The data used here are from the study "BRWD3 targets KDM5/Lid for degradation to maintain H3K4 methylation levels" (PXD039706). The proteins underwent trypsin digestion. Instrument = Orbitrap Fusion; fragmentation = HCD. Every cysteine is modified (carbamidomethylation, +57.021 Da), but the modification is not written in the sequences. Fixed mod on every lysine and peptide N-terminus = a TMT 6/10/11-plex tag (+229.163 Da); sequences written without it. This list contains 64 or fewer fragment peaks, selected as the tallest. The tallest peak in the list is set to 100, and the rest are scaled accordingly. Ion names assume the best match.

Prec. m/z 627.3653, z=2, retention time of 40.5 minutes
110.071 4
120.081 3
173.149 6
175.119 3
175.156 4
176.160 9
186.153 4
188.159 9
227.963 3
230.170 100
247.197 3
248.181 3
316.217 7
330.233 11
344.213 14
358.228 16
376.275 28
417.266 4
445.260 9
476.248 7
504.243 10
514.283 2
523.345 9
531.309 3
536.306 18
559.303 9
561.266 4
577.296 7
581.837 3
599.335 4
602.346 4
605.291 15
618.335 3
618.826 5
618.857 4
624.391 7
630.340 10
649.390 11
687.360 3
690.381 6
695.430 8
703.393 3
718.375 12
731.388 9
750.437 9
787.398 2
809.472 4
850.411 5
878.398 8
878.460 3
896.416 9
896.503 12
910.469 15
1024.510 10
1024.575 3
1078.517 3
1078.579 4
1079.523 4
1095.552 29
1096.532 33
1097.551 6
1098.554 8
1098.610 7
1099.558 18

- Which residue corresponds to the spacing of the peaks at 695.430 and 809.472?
  The separation is 114.042, consistent with asparagine (N) at residue mass 114.043.

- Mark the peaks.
    120.081 F immonium
  230.170 whole tag
  330.233 a1
  358.228 b1
  376.275 y1
  417.266 a2
  445.260 b2
  523.345 y2
  531.309 a3
  559.303 b3
  602.346 a4
  618.857 precursor-NH3^2
  624.391 y3
  630.340 b4
  695.430 y4
  703.393 a5
  731.388 b5
  809.472 y5
  878.460 b6
  896.503 y6

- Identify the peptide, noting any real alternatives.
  {"QSNATFK": "99%"}